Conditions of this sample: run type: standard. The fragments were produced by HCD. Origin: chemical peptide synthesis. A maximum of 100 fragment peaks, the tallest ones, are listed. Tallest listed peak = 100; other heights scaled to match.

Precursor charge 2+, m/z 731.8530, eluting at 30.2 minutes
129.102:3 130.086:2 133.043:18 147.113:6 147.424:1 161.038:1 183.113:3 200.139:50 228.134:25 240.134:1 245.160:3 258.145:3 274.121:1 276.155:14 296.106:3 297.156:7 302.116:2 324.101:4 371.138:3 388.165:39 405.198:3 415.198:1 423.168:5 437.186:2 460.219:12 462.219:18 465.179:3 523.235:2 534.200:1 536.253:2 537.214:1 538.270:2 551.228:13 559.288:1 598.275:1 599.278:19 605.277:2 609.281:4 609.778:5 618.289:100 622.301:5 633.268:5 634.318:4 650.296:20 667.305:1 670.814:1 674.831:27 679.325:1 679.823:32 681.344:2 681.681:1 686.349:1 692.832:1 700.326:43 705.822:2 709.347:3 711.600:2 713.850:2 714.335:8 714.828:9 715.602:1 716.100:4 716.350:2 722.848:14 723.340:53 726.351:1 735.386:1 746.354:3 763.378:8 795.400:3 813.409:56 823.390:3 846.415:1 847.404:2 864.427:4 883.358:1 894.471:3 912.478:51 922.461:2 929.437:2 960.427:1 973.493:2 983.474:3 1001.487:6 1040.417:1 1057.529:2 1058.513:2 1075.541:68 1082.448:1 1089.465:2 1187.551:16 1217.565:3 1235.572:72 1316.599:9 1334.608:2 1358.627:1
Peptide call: NLC(+57.02)YVITHGEEK (high)
Theoretical neutral mass: 1461.6922 Da
Marked peaks:
y1: 147.11
y2: 276.16
y3: 405.20
y4: 462.22
y5: 599.28
y6: 700.33
y7: 813.41
y8: 912.48
y9: 1075.54
y9 2+: 538.27
y10: 1235.57
y10 2+: 618.29
y11 2+: 674.83
b2: 228.13
b3: 388.17
b4: 551.23
b5: 650.30
b6: 763.38
b7: 864.43
b8: 1001.49
b9: 1058.51
b10: 1187.55
b11: 1316.60
y1-H2O: 129.10
y1-NH3: 130.09
y2-H2O: 258.15
y7-H2O: 795.40
y8-H2O: 894.47
y9-H2O: 1057.53
y10-H2O: 1217.57
y10-H2O 2+: 609.28
y10-NH3 2+: 609.78
b3-NH3: 371.14
b4-NH3: 534.20
b5-NH3: 633.27
b6-NH3: 746.35
b7-H2O: 846.42
b7-NH3: 847.40
b8-H2O: 983.47
a2: 200.14
a4: 523.24
a5: 622.30
a6: 735.39
a8: 973.49
p-H2O 2+: 722.85
p-NH3 2+: 723.34
int(LC(+57.02)): 274.12
int(C(+57.02)Y-CO): 296.11
int(C(+57.02)Y): 324.10
int(C(+57.02)YV): 423.17
int(LC(+57.02)Y): 437.19
int(LC(+57.02)YV): 536.25
imm C(cam): 133.04